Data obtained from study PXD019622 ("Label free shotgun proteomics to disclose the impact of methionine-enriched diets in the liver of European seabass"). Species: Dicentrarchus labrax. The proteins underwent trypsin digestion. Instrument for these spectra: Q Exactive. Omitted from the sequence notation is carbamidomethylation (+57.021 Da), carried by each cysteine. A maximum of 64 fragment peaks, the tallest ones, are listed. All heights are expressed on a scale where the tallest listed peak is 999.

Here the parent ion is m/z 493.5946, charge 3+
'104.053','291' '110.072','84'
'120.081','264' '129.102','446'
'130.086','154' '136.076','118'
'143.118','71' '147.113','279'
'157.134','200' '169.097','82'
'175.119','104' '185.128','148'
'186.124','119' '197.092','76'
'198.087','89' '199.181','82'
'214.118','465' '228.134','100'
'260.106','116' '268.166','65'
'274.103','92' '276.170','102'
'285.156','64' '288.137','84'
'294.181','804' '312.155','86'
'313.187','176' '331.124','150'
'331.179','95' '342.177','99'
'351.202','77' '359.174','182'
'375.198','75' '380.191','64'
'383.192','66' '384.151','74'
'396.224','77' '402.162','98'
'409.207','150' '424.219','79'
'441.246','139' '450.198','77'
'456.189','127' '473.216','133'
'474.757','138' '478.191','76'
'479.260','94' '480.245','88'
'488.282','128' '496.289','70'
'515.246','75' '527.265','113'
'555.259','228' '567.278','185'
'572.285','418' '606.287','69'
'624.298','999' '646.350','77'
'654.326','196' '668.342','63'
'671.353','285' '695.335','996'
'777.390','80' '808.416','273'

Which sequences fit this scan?
VNVAGMVLAGSADFK - 0.99

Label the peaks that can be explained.
147.113 y1+, 294.181 y2+, 409.207 y3+, 480.245 y4+, 567.278 y5+, 624.298 y6+, 695.335 y7+, 808.416 y8+, 214.118 b2+, 313.187 b3+, 441.246 b5+, 572.285 b6+, 671.353 b7+, 129.102 y1-H2O+, 130.086 y1-NH3+, 276.170 y2-H2O+, 606.287 y6-H2O+, 197.092 b2-NH3+, 424.219 b5-NH3+, 555.259 b6-NH3+, 654.326 b7-NH3+, 186.124 a2+, 157.134 int. LA-CO, 185.128 int. LA, 228.134 int. VAG, 260.106 int. AGM, 274.103 int. SAD, 285.156 int. NVA, 288.137 int. GMV, 331.124 int. GSAD, 342.177 int. NVAG, 359.174 int. VAGM, 104.053 immonium M, 120.081 immonium F

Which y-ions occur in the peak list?
y1, y2, y3, y4, y5, y6, y7 and y8.